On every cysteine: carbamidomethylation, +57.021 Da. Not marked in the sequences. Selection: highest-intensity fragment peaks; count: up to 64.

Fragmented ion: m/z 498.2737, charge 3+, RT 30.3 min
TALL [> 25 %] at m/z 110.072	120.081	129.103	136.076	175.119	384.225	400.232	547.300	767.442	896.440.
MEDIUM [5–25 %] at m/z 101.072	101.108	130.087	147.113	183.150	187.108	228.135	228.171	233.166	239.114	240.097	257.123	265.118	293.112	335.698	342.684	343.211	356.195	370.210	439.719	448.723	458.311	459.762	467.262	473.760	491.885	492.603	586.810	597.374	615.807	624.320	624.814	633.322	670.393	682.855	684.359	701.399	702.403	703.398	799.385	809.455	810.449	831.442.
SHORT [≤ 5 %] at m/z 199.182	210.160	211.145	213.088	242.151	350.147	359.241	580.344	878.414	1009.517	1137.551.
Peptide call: KVQQLPDHFGPAR
Estimated confidence: 99%
Mods: none
Chemical formula: C67H105N21O18
Mass error: +3.1 ppm
Explained intensity: 50%
Bonds covered: 10 of 12
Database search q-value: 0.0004
Source protein: Polycomb protein SCMH1 (SCMH1, Q96GD3)
Location: 377-389
Fragment matches: immonium Q at 101.07; a1+ at 101.11; immonium H at 110.07; immonium F at 120.08; y1+ at 175.12; b2-H2O+ at 210.16; b2-NH3+ at 211.15; internal PD at 213.09; internal VQ at 228.14; b2+ at 228.17; internal QL at 242.15; internal QQ at 257.12; y6++ at 342.68; y3+ at 343.21; internal PDH at 350.15; internal VQQ at 356.20; internal QQL at 370.21; y4+ at 400.23; y8-H2O++ at 439.72; y8++ at 448.72; b4-NH3+ at 467.26; b8++ at 473.76; parent-NH3+++ at 492.60; y5+ at 547.30; b5-NH3+ at 580.34; b5+ at 597.37; y11-NH3++ at 624.81; y11++ at 633.32; y12++ at 682.86; y6+ at 684.36; y7+ at 799.39; b7+ at 809.46; y8+ at 896.44; y9+ at 1009.52

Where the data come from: Sampled organism(s): Homo sapiens. Proteolysis was carried out with trypsin. Spectra were recorded on Q Exactive using HCD fragmentation.